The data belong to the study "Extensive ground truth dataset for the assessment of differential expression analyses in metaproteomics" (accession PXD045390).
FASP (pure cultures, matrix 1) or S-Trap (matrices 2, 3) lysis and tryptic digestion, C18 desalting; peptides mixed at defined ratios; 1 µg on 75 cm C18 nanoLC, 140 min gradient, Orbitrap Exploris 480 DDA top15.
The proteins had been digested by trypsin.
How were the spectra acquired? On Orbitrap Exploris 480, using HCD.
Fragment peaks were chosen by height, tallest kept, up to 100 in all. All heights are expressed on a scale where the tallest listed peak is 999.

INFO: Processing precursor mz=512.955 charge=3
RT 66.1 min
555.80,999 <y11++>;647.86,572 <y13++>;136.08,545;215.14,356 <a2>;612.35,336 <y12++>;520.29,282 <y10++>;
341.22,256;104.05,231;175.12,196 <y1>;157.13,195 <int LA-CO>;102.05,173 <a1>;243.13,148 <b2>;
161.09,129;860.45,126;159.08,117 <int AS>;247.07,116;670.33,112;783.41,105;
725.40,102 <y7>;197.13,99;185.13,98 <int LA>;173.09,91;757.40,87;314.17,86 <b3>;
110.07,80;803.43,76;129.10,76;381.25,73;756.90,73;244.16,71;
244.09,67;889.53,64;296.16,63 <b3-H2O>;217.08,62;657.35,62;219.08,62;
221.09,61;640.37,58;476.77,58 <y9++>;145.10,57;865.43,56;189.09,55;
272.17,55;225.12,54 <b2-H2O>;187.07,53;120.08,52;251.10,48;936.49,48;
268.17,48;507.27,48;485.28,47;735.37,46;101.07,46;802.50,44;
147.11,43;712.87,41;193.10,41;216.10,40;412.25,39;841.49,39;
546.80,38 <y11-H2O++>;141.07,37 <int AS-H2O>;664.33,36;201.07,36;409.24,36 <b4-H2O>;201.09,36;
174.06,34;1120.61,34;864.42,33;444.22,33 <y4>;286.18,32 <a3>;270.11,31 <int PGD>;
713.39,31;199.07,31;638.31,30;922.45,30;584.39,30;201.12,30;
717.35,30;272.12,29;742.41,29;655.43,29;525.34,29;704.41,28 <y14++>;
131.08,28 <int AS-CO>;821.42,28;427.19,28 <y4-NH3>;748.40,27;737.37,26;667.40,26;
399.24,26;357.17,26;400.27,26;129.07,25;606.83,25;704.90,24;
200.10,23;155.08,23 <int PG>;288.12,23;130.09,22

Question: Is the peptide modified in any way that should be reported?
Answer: Negative.

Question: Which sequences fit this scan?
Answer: ELAIASARPIAPGDR
Confidence: very strong, 99%
Alternatives: none close

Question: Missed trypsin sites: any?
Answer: None present.

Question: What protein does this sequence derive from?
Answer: Nucleoside triphosphate hydrolase (RL0492, Q1MM17, Rhizobium johnstonii), residues 111 to 125; the same sequence is also encoded elsewhere (other genes: 1).

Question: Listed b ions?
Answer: b2 and b3.